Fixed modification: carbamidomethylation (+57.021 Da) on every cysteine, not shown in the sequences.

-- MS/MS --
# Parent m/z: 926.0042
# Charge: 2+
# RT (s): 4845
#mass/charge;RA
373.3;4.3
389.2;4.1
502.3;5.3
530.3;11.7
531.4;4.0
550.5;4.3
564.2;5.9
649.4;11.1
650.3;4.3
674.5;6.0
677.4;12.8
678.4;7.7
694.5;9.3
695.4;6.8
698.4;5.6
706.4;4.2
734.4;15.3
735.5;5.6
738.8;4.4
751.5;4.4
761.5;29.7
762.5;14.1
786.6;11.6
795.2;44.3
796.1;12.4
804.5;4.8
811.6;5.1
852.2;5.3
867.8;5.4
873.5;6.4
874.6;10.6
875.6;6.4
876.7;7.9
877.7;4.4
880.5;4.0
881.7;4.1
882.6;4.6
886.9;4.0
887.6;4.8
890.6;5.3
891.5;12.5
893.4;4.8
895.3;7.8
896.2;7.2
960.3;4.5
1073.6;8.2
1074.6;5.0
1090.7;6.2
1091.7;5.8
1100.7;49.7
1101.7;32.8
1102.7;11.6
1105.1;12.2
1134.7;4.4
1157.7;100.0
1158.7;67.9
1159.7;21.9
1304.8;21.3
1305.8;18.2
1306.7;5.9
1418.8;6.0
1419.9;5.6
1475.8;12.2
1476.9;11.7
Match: VYLGNFGPEISETLLAK - 90%
Mods: none; Chemical formula: C86H135N19O26; Calculated mass: 1849.9826 Da; Precursor error: +6.1 ppm; Backbone bonds with an ion: 12 of 16; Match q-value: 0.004; Observed mass: 1849.994 Da; Order not fixed by the main ion series: T13-K17
Labelled peaks: 674.5 = y6 | 761.5 = y7 | 874.6 = y8 | 502.3 = y9(2+) | 1100.7 = y10 | 1157.7 = y11 | 1304.8 = y12 | 1418.8 = y13 | 1475.8 = y14 | 795.2 = y15(2+) | 876.7 = y16(2+) | 694.5 = b6 | 751.5 = b7 | 1090.7 = b10 | 1306.7 = b12 | 530.3 = b5-NH3 | 677.4 = b6-NH3 | 734.4 = b7-NH3 | 1073.6 = b10-NH3 | 531.4 = b5-NH3 13C | 735.5 = b7-NH3 13C | 762.5 = y7 13C | 875.6 = y8 13C | 1074.6 = b10-NH3 13C | 1101.7 = y10 13C | 1158.7 = y11 13C | 1305.8 = y12 13C | 1419.9 = y13 13C | 1476.9 = y14 13C

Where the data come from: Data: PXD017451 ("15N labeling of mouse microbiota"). Stool protein extracted with SDS/urea buffer; day 0 light sample spiked 1:1 into each 15N-labelled sample; in-solution trypsin digestion; LC-MS/MS on LTQ Orbitrap Elite. Sample details: organism: Mus musculus gut microbiota; material: stool; treatment: 15N-labelled diet; mixture: labelled sample plus unlabelled day 0 reference. The digesting enzyme was trypsin. The spectra come from LTQ Orbitrap Elite, and fragmentation was by CID. Fragment tolerance: 0.5 m/z.